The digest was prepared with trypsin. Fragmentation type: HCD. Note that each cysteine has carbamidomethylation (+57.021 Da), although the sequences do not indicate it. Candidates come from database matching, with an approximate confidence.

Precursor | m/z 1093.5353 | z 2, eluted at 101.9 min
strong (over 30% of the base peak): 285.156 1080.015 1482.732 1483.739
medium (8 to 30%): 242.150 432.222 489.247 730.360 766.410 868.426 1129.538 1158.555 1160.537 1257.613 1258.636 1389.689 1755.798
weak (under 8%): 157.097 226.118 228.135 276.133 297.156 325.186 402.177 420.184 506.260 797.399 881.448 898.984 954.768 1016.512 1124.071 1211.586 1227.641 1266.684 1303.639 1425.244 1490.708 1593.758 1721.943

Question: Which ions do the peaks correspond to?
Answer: 506.260 y4 | 766.410 y6 +FL | 881.448 y7 +D | 1158.555 y9 +YN | 1257.613 y10 +V | 1482.732 y12 +PQ | 157.097 b1 +(+43.01)-L | 285.156 b2 +Q | 432.222 b3 +F | 489.247 b4 +G | 1593.758 y13-NH3 | 797.399 y13-NH3(2+) | 226.118 internal-QP | 228.135 internal-QV | 276.133 internal-QF | 325.186 internal-PQV | 1483.739 y12 iso1

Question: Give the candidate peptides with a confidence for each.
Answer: (+43.01)-LQFGSQPQVYNDFLDIMK
P(correct): 99%
Lower-ranked matches: nothing close

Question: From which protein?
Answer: Paired amphipathic helix protein Sin3a (SIN3A, Q96ST3), residues 135 to 152.

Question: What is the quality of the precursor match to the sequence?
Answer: The computed m/z is 1093.5330; the error is therefore +2.1 ppm.

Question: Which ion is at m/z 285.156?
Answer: That's b2 at m/z 285.156, in other words the first 2 residues (LQ), charge 1+.

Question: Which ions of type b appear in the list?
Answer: b1, b2, b3 and b4.